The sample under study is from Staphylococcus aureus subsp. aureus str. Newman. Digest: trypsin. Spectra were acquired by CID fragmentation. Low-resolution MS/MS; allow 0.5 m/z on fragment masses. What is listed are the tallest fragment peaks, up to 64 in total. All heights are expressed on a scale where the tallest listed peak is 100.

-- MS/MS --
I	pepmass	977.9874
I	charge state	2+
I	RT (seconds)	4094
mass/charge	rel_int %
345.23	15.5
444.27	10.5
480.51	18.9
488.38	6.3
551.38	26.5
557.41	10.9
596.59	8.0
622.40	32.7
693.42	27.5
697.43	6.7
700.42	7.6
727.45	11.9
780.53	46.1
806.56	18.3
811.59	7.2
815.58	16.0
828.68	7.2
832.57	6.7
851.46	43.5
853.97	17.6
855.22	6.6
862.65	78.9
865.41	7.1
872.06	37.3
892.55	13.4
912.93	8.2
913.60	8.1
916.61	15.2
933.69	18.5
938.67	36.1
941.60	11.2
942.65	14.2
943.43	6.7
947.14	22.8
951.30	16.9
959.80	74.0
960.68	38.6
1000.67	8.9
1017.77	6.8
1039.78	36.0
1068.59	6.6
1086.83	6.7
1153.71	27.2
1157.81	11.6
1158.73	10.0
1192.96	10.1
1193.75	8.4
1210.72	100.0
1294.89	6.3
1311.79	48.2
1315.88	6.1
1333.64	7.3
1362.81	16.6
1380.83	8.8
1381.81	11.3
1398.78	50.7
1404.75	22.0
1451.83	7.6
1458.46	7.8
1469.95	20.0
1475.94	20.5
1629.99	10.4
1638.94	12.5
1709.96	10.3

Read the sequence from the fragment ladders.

Precursor at m/z 977.9874 and 2+, hence neutral mass 1953.960 Da.

y ladder (C-terminus first), start = water + proton (19.018):
y(n) 480.51: +461.49 = a stretch of undetermined residues
y(n) 551.38: +70.87 = A
y(n) 622.40: +71.02 = A
y(n) 693.42: +71.02 = A
y(n) 780.53: +87.11 = S
y(n) 851.46: +70.93 = A
y(n) 938.67: +87.21 = S
y(n) 1039.78: +101.11 = T
y(n) 1153.71: +113.93 = N
y(n) 1210.72: +57.01 = G
y(n) 1311.79: +101.07 = T
y(n) 1398.78: +86.99 = S
y(n) 1469.95: +71.17 = A
y(n) 1629.99: +160.04 = C(+57.02)
Gap from the last y ion to MH+: 324.98 = a stretch of undetermined residues

The b ions, taken from the N-terminus, build up from a proton (1.007):
b(n) 557.41: +556.40 = a stretch of undetermined residues
b(n) 916.61: +359.20 = a stretch of undetermined residues
b(n) 1017.77: +101.16 = T
b(n) 1333.64: +315.87 = possibly C(+57.02) + R
b(n) 1404.75: +71.11 = A
b(n) 1475.94: +71.19 = A
b(n) 1638.94: +163.00 = Y
b(n) 1709.96: +71.02 = A
MH+ less water exceeds the last b ion by 227.00, corresponding to possibly A + R, or K/Q + V, or L/I + N

What the steps support is [gap 324.98]C[+57.0215]ASTGNTSASAAAYA[gap 227.00]; they leave the rest open.

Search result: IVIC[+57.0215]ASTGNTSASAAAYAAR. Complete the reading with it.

324.98 = IVI (calculated 325.237)
227.00 = AR (calculated 227.138)
Peptide mass: 1953.958 Da (calculated).

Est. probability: 0.99
Peak labels: 480.51 (y4) | 551.38 (y5) | 622.40 (y6) | 693.42 (y7) | 780.53 (y8) | 851.46 (y9) | 938.67 (y10) | 1039.78 (y11) | 1153.71 (y12) | 1210.72 (y13) | 1311.79 (y14) | 1398.78 (y15) | 1469.95 (y16) | 1629.99 (y17) | 815.58 (y17^2+) | 872.06 (y18^2+) | 557.41 (b5) | 916.61 (b9) | 1017.77 (b10) | 1333.64 (b14) | 1404.75 (b15) | 1475.94 (b16) | 1638.94 (b17) | 1709.96 (b18) | 1294.89 (y14-NH3) | 1380.83 (y15-H2O) | 1381.81 (y15-NH3) | 1451.83 (y16-H2O) | 806.56 (y17-H2O^2+) | 727.45 (b7-H2O) | 1000.67 (b10-NH3) | 1086.83 (b11-H2O) | 1157.81 (b12-H2O) | 1315.88 (b14-H2O)